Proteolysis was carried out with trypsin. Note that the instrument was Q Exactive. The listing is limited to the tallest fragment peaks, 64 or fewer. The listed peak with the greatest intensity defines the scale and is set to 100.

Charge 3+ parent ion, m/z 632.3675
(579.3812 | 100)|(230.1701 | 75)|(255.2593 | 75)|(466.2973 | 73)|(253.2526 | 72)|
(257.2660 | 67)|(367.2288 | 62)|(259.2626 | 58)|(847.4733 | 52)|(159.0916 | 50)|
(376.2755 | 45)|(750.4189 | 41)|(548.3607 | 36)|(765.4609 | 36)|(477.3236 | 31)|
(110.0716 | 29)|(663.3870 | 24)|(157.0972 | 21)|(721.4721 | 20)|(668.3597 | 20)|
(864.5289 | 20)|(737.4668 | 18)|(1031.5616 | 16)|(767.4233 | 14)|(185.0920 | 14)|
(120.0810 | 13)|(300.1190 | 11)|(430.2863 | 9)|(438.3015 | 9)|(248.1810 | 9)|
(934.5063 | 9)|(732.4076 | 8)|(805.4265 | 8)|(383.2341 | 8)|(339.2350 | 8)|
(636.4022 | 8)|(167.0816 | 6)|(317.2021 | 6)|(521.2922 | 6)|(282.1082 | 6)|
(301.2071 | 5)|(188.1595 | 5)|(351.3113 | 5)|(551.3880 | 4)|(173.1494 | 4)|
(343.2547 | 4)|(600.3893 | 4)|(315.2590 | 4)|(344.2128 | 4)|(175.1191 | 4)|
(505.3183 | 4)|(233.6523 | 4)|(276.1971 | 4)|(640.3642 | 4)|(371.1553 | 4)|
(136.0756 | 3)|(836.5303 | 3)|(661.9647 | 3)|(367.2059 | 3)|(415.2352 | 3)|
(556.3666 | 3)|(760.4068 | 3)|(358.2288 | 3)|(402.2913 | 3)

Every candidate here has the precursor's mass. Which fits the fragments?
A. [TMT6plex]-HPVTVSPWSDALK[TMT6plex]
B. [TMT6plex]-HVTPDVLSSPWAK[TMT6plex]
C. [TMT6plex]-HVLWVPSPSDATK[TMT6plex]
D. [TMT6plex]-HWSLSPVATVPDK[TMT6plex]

The answer is C. In terms of matched b and y ions, the counts are 4 for A, 6 for B, 16 for C and 4 for D.

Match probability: 99%
Explained peaks:
imm(H)	110.07
int(PS-CO)	157.10
imm(W)	159.09
int(PS-H2O)	167.08
int(PS)	185.09
intact tag	230.17
b2^2+	233.65
int(PSD-H2O)	282.11
int(PSD)	300.12
a1	339.24
b1	367.23
int(PSDA)	371.16
y1	376.28
b4^2+	383.23
y6-H2O^2+	415.24
a2	438.30
b2	466.30
y2	477.32
y3	548.36
a3	551.39
b3	579.38
y4	663.39
y5-H2O	732.41
a4	737.47
y5	750.42
b12^2+	760.41
b4	765.46
a5	836.53
y6	847.47
b5	864.53
y7	934.51
y8	1031.56